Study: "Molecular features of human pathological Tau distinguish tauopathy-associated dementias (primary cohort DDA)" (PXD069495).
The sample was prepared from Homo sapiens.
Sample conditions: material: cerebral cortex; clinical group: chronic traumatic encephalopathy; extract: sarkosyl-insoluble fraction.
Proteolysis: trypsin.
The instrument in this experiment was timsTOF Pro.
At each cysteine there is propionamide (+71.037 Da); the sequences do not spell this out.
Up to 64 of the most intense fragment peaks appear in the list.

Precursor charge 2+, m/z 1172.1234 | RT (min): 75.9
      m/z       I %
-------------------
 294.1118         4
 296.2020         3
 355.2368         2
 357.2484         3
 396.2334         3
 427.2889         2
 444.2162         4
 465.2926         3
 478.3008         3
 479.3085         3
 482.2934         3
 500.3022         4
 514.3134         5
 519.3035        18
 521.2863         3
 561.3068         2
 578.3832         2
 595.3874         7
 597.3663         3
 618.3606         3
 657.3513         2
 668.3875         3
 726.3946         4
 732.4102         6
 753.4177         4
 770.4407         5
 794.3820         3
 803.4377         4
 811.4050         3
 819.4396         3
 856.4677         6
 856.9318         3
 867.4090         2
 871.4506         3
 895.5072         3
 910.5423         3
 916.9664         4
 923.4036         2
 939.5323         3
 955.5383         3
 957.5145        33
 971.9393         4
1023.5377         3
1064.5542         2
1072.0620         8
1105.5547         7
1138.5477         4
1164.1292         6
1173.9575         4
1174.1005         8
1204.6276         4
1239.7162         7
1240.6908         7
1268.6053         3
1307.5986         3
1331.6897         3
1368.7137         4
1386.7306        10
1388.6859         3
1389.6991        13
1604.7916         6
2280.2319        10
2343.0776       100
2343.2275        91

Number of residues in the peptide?
It has 22 residues.

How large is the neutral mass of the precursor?
From (m/z − 1.00728) × 2 we get 2342.232 Da.

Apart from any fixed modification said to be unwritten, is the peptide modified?
Yes - oxidation on M13.

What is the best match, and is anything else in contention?
* LSVLTVQDVGQVM[+15.9949]PGANVCVVK	very high

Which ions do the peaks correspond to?
514.3134 b5 | 519.3035 y4 | 595.3874 b6-H2O | 618.3606 y5 | 732.4102 y6 | 803.4377 y7 | 856.4677 b8 | 856.9318 y16-H2O²⁺ | 955.5383 b9 | 957.5145 y9 | 1072.0620 y20²⁺ | 1239.7162 b12 | 1331.6897 y12 | 1368.7137 b13-H2O | 1386.7306 b13 | 1388.6859 y13 | 2343.2275 precursor

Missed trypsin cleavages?
Zero missed sites.

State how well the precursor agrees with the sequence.
Against the calculated m/z of 1172.1242, the error is -0.7 ppm.